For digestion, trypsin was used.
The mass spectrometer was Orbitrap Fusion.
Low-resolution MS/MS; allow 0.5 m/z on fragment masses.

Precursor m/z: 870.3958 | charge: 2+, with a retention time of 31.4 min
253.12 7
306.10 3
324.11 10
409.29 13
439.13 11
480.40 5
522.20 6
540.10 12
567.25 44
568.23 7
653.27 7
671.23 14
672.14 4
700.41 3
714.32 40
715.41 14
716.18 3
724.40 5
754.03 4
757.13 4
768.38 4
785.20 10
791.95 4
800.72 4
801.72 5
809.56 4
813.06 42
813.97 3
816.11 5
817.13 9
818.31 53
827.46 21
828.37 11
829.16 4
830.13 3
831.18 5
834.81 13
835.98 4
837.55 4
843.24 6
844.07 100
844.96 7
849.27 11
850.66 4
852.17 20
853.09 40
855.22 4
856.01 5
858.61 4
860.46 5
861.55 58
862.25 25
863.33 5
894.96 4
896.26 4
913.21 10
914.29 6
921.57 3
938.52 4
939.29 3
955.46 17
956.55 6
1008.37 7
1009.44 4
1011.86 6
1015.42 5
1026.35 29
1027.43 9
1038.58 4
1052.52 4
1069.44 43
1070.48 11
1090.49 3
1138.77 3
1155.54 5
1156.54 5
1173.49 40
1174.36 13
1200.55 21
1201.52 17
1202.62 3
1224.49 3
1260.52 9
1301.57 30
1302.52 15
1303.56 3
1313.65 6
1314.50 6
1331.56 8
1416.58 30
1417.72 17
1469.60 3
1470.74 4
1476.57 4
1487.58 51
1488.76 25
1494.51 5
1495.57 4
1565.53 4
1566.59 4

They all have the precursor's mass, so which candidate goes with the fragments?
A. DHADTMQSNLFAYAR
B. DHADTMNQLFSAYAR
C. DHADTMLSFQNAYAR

B fits best.

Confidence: 0.99
Assignments:
409.29  y3 +YAR
567.25  y5 +SA
714.32  y6 +F
827.46  y7 +L
955.46  y8 +Q
1069.44  y9 +N
1200.55  y10 +M
1301.57  y11 +T
1416.58  y12 +D
1487.58  y13 +A
813.06  y14(2+) +H
253.12  b2 +DH
324.11  b3 +A
439.13  b4 +D
540.10  b5 +T
671.23  b6 +M
785.20  b7 +N
913.21  b8 +Q
1026.35  b9 +L
1173.49  b10 +F
1260.52  b11 +S
1331.56  b12 +A
1494.51  b13 +Y
1565.53  b14 +A
938.52  y8-NH3
1052.52  y9-NH3
1469.60  y13-H2O
306.10  b3-H2O
522.20  b5-H2O
653.27  b6-H2O
896.26  b8-NH3
1008.37  b9-H2O
1155.54  b10-H2O
1314.50  b12-NH3
1476.57  b13-H2O
861.55  prec-H2O(2+)
568.23  y5 iso1
672.14  b6 iso1
715.41  y6 iso1
828.37  y7 iso1
914.29  b8 iso1
956.55  y8 iso1
1027.43  b9 iso1
1070.48  y9 iso1
1174.36  b10 iso1
1201.52  y10 iso1
1302.52  y11 iso1
1417.72  y12 iso1
1488.76  y13 iso1
1495.57  b13 iso1
1566.59  b14 iso1